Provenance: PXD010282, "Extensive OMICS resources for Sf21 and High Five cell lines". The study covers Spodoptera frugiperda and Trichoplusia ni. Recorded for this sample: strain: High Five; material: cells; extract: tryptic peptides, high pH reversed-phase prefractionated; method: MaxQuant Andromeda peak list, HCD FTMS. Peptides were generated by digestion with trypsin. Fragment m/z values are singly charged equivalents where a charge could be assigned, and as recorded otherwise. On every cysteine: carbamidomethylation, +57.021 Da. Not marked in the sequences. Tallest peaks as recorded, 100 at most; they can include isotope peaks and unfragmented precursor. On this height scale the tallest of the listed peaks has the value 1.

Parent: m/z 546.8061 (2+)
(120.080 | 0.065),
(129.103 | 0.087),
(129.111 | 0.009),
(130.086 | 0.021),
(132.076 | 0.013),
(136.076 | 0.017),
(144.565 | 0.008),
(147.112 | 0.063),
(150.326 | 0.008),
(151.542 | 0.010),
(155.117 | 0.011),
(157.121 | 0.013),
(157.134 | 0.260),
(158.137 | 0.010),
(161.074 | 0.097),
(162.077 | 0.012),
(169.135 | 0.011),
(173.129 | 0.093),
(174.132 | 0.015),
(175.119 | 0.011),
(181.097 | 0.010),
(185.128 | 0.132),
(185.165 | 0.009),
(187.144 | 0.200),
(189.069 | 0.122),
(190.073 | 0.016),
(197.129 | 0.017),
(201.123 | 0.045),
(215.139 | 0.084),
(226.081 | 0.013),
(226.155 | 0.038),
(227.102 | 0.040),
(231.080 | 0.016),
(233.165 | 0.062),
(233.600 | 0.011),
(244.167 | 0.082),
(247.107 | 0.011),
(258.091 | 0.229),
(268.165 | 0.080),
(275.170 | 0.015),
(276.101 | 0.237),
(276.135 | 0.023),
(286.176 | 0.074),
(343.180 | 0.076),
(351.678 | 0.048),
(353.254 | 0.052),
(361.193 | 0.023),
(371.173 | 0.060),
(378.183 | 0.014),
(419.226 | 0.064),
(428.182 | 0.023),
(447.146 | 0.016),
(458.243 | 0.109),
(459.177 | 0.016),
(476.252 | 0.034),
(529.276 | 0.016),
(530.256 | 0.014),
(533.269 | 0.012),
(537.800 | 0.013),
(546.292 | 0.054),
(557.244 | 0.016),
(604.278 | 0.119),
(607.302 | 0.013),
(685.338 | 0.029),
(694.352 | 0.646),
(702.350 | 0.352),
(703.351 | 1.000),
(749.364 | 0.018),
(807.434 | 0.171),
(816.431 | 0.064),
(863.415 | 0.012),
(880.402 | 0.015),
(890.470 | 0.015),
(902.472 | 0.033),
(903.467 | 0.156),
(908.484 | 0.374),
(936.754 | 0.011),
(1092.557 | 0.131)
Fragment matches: 147.112 (y1 +K) | 419.226 (y4 +NSA) | 694.352 (y6 +FQ) | 807.434 (y7 +I) | 908.484 (y8 +T) | 185.128 (b2 +AL) | 286.176 (b3 +T) | 129.103 (y1-H2O) | 130.086 (y1-NH3) | 201.123 (y2-NH3) | 529.276 (y5-H2O) | 530.256 (y5-NH3) | 890.470 (y8-H2O) | 268.165 (b3-H2O) | 157.134 (a2) | 537.800 (prec-H2O 2+) | 120.080 (immonium F) | 158.137 (a2 isotope)
Leading candidate: ALTIFQNSAK, 99%
PTMs: none | Formula: C49H81N13O15 | Intensity explained: 35% | Bonds covered: 5 of 9 | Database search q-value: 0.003 | Neutral mass: 1091.598 Da | Order taken from the database: A1-L2, F5-Q6, N7-A9